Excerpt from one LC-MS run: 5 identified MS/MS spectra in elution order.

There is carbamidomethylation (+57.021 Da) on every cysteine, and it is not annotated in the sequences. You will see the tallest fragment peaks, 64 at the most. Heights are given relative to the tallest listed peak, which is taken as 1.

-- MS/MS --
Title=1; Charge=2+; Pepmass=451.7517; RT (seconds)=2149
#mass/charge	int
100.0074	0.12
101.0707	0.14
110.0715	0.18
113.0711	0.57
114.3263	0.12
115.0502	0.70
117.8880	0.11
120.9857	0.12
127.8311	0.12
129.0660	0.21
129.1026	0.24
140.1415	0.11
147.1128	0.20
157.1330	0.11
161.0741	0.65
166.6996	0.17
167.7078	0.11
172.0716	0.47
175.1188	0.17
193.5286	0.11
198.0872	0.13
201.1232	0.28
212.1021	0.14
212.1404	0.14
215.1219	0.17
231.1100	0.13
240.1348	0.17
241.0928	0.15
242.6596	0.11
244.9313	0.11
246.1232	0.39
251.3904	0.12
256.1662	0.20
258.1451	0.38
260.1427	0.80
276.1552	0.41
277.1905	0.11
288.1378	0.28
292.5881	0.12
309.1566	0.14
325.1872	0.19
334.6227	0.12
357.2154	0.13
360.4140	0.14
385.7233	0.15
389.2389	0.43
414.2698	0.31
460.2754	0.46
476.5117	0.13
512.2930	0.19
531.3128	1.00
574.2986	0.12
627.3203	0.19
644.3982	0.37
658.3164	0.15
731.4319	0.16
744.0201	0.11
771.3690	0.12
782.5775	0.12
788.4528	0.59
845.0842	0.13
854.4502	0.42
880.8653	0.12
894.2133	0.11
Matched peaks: b1 at 115.0502, y1-H2O at 129.1026, y1 at 147.1128, b2 at 172.0716, a3 at 231.1100, b3-H2O at 241.0928, int LAA at 256.1662, y2-H2O at 258.1451, y2 at 276.1552, y7-H2O++ at 357.2154, y8-H2O++ at 385.7233, y3 at 389.2389, y4 at 460.2754, y5 at 531.3128, y6 at 644.3982, y7 at 731.4319, y8 at 788.4528
Top candidate: [Carbamyl]-AGSLAALEK
ID confidence: confident, 99%
Other possibilities: n/a
Bond coverage: 8 of 8

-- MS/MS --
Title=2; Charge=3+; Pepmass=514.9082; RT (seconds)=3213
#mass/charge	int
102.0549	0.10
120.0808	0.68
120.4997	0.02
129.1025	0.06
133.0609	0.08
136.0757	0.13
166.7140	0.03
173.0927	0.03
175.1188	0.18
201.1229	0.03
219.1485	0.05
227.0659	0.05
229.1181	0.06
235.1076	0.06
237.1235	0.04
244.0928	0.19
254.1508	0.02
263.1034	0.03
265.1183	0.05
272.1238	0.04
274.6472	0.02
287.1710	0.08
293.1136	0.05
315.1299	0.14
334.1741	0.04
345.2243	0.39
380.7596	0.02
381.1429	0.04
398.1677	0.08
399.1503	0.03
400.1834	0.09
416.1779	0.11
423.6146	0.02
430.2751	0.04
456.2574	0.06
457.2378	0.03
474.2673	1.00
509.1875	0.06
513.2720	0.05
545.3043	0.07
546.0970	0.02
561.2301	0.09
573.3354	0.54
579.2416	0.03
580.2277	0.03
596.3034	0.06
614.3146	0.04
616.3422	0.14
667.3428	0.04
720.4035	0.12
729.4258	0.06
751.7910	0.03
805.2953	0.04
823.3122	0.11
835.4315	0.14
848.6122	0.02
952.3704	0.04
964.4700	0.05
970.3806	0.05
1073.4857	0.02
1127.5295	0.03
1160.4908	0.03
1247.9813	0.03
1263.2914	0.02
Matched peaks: Imm-E at 102.0549, Imm-F at 120.0808, Imm-Y at 136.0757, int AT at 173.0927, y1 at 175.1188, int VE-CO at 201.1229, b2-NH3 at 227.0659, int VE at 229.1181, int DF-CO at 235.1076, int TY-CO at 237.1235, b2 at 244.0928, int DF at 263.1034, int TY at 265.1183, y5++ at 287.1710, int YE at 293.1136, b3 at 315.1299, y3 at 345.2243, b4-H2O at 398.1677, b4-NH3 at 399.1503, b4 at 416.1779, y4-H2O at 456.2574, y4-NH3 at 457.2378, y4 at 474.2673, int TYED at 509.1875, b5-H2O at 561.2301, y5 at 573.3354, b5 at 579.2416, y6 at 720.4035, b7-H2O at 805.2953, b7 at 823.3122, y7 at 835.4315, b8-H2O at 952.3704, y8 at 964.4700, b8 at 970.3806, y9 at 1127.5295
Top candidate: DQATYEDFVEGLR
ID confidence: confident, 99%
Other possibilities: n/a
Bond coverage: 10 of 12

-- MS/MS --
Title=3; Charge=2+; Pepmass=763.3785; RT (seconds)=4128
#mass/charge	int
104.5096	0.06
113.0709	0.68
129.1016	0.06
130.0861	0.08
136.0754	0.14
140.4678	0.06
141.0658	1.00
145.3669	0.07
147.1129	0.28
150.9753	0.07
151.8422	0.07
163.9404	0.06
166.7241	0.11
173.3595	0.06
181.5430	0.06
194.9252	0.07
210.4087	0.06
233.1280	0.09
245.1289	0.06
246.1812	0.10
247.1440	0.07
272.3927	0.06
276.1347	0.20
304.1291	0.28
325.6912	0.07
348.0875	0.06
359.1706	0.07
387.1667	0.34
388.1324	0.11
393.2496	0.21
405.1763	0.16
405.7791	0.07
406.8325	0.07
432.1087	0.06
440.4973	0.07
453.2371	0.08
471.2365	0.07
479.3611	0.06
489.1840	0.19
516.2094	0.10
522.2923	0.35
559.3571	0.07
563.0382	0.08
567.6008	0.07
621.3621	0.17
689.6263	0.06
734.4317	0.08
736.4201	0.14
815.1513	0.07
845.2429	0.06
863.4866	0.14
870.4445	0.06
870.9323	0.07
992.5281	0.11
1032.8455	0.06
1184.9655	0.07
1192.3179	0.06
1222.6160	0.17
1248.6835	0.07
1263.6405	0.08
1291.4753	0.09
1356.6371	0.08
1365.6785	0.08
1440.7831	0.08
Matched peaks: a1 at 113.0709, y1-H2O at 129.1016, y1-NH3 at 130.0861, Imm-Y at 136.0754, b1 at 141.0658, y1 at 147.1129, y2 at 246.1812, int FV at 247.1440, a2 at 276.1347, b2 at 304.1291, b3-H2O at 387.1667, int EEE at 388.1324, y3 at 393.2496, b3 at 405.1763, int TEEE at 489.1840, b4-H2O at 516.2094, y4 at 522.2923, y5 at 621.3621, y7 at 863.4866, y8 at 992.5281, y10 at 1222.6160
Top candidate: [Carbamyl]-PYTEEELVEFVK
ID confidence: confident, 99%
Other possibilities: n/a
Bond coverage: 10 of 11

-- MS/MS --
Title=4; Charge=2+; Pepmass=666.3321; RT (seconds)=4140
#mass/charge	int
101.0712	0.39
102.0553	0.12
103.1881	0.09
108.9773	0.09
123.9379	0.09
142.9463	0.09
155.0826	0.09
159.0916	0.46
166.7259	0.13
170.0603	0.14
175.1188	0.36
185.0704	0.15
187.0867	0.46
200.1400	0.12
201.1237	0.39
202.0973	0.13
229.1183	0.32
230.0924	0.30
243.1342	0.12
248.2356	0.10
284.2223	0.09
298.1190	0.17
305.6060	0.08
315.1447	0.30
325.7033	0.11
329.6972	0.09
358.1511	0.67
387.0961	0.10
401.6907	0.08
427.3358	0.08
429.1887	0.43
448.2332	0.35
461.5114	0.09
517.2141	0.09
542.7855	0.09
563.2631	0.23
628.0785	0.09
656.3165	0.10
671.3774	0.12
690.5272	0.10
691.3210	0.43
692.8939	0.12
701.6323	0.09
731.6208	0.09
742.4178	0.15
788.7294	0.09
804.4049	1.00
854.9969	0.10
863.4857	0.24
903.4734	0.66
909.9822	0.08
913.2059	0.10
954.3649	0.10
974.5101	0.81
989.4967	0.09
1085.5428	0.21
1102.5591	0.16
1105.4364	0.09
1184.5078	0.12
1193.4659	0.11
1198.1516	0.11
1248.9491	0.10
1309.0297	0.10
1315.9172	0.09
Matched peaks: Imm-Q at 101.0712, Imm-W at 159.0916, y1 at 175.1188, a1 at 202.0973, b1 at 230.0924, b2 at 358.1511, b3 at 429.1887, y3 at 448.2332, y9-H2O++ at 542.7855, y4 at 563.2631, y5 at 691.3210, y6 at 804.4049, y7 at 903.4734, y8 at 974.5101, y9-NH3 at 1085.5428, y9 at 1102.5591
Top candidate: [Carbamyl]-WQAVLQDCIR
ID confidence: confident, 99%
Other possibilities: n/a
Bond coverage: 8 of 9

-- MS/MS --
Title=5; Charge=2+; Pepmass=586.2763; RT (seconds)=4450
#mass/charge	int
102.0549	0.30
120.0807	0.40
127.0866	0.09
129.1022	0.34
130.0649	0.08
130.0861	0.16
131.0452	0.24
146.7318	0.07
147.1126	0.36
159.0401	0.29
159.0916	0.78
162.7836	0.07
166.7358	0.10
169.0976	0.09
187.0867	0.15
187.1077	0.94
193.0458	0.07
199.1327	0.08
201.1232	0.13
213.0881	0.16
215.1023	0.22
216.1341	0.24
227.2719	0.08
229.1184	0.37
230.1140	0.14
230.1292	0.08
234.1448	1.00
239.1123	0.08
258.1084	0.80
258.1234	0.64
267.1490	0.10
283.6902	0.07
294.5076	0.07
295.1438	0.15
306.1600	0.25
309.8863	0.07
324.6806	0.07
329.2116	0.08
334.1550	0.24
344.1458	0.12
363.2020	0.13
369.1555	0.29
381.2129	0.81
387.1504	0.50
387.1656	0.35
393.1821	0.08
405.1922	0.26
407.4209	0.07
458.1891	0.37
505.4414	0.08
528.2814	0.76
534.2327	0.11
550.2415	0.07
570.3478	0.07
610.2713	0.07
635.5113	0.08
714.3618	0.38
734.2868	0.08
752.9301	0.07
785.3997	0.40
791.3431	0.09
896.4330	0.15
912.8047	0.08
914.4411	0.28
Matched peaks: Imm-E at 102.0549, Imm-F at 120.0807, y1-H2O at 129.1022, y1-NH3 at 130.0861, a1 at 131.0452, y1 at 147.1126, b1 at 159.0401, Imm-W at 159.0916, int VE-CO at 201.1232, y2-H2O at 216.1341, int VE at 229.1184, a2 at 230.1140, int AW-CO at 230.1292, y2 at 234.1448, b2 at 258.1084, int AW at 258.1234, int FF-CO at 267.1490, int FF at 295.1438, int WF-CO at 306.1600, int WF at 334.1550, y3-H2O at 363.2020, int EAW-H2O at 369.1555, y3 at 381.2129, b3 at 387.1504, int EAW at 387.1656, int AWF at 405.1922, b4 at 458.1891, y4 at 528.2814, int EAWF at 534.2327, y5 at 714.3618, y6 at 785.3997, b6 at 791.3431, y7-H2O at 896.4330, y7 at 914.4411
Top candidate: [Carbamyl]-DVEAWFFSK
ID confidence: confident, 99%
Other possibilities: n/a
Bond coverage: 8 of 8

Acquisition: The sample under study is from Homo sapiens. Experimental condition: clinical group: histologically normal; time: adult; material: esophagus; extract: basic reversed-phase peptide fractionation; method: basic reversed-phase fractionation, LTQ Orbitrap Velos; fraction: 16. Cleavage enzyme: trypsin. Fragmentation by HCD.